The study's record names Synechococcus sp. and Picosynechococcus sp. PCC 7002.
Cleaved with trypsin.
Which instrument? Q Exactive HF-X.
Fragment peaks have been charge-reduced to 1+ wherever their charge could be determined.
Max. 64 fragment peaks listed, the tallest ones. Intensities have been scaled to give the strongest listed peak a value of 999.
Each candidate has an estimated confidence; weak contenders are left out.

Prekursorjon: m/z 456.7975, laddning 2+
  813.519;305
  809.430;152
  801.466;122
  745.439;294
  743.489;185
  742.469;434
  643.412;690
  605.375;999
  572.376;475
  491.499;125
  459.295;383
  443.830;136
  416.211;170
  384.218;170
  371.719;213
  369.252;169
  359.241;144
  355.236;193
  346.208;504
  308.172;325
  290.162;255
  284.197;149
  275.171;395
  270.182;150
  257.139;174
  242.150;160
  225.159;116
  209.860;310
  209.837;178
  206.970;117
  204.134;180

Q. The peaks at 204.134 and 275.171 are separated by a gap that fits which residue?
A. Delta = 71.037; match: alanine (A) (residue mass 71.037).

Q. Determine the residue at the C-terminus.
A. That is lysine (K).

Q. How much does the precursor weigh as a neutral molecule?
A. Applying (m/z − 1.00728) × 2 yields 911.580 Da.

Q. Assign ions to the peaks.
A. 204.134 y(2); 275.171 y(3); 346.208 y(4); 459.295 y(5); 572.376 y(6); 643.412 y(7); 813.519 y(9); 270.182 b(3); 242.150 AVA internal; 284.197 VAI internal; 355.236 AVAI internal; 369.252 AILA internal

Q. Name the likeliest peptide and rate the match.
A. VAVAILAAGK - very high

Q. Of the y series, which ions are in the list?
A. y2, y3, y4, y5, y6, y7 and y9.

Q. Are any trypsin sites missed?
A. The peptide contains none.

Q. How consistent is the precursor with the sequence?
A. Expected m/z 456.7975; deviation 0.0 ppm.

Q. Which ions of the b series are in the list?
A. b3.